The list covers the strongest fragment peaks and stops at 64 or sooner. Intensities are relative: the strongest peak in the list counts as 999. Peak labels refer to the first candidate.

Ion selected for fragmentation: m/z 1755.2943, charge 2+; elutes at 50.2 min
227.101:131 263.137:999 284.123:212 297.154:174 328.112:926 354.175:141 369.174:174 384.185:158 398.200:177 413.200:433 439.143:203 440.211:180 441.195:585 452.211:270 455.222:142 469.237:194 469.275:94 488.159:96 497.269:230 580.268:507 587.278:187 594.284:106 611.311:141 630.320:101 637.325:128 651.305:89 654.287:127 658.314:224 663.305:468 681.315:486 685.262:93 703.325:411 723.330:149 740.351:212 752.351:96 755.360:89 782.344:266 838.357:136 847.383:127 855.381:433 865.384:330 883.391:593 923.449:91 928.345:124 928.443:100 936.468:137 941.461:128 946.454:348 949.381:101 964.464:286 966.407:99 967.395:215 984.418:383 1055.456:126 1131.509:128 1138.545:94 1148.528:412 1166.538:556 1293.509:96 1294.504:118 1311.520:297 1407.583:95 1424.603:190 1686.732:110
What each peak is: y2 at 263.137, internal-PEG at 284.123, internal-PAQ at 297.154, internal-PDD at 328.112, internal-GPAQ at 354.175, internal-PAAE at 369.174, internal-PATN at 384.185, internal-PAQT at 398.200, internal-PAAEA at 440.211, internal-PDDL at 441.195, internal-PEGPA at 452.211, internal-NEDE at 488.159, internal-PATNL at 497.269, internal-PEGPAQ at 580.268, internal-PAAEAF at 587.278, internal-PATNLN at 611.311, b7 at 654.287, y6 at 703.325, b8 at 782.344, b9-18 at 865.384, b9 at 883.391, a12 at 1138.545, b12-18 at 1148.528, b12 at 1166.538, y15 at 1686.732
Best candidate: MAPEGPAQTPSVPAAEAFAPATNLNEDEPDDLPF [possible]
Neutral mass: 3508.574 Da

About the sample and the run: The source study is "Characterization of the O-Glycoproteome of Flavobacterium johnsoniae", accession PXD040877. Source organism: Flavobacterium johnsoniae UW101. The sample: strain: UW101; material: soluble fraction; extract: SDS-PAGE gel bands, trypsin digest. Proteolysis: trypsin. The instrument was Orbitrap Fusion Lumos.